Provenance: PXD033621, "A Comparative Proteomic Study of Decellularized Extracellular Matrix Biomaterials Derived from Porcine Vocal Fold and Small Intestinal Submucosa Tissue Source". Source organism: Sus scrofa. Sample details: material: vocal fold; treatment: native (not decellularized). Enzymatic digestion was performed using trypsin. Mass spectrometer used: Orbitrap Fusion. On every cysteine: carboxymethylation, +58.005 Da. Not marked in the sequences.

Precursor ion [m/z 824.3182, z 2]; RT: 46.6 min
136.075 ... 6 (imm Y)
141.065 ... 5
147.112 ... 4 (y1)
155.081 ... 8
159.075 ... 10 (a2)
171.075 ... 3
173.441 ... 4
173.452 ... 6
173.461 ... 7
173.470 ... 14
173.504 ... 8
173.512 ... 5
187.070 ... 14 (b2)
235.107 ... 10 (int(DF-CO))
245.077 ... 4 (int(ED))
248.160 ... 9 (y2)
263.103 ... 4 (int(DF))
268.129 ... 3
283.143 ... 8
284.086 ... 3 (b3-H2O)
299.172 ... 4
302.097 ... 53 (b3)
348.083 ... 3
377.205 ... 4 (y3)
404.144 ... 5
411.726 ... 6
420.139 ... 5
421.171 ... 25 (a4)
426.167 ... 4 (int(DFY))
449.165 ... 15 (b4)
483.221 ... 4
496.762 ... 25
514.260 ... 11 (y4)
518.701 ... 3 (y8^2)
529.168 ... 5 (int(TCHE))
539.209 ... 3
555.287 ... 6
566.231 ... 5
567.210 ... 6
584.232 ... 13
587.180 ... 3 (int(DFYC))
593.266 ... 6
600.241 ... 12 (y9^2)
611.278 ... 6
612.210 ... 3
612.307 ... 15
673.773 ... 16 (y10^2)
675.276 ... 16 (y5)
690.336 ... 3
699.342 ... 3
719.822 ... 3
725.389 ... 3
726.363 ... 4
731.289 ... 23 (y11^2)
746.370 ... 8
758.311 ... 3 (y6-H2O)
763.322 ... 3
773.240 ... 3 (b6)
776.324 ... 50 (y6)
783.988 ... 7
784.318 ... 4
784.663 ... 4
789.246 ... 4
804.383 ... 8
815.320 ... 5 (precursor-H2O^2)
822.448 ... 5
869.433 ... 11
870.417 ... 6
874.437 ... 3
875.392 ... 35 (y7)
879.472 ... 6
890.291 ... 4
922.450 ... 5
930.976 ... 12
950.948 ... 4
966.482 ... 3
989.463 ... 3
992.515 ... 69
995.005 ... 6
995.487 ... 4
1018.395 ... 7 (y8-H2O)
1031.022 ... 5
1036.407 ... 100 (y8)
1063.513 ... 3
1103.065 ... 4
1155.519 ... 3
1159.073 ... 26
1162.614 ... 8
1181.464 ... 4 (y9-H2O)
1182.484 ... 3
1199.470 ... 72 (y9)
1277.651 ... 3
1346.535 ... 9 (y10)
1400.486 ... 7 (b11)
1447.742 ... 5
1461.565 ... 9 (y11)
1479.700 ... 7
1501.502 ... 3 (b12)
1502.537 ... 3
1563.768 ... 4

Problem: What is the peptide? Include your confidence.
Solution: {"GEDFYCVTCHETK": 0.99}

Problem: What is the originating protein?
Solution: Four and a half LIM domains protein 1 (FHL1, A0A8D1I0D6), residues 272 to 284; the same sequence is also encoded elsewhere (other genes: 3).

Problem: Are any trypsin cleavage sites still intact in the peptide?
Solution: There are none.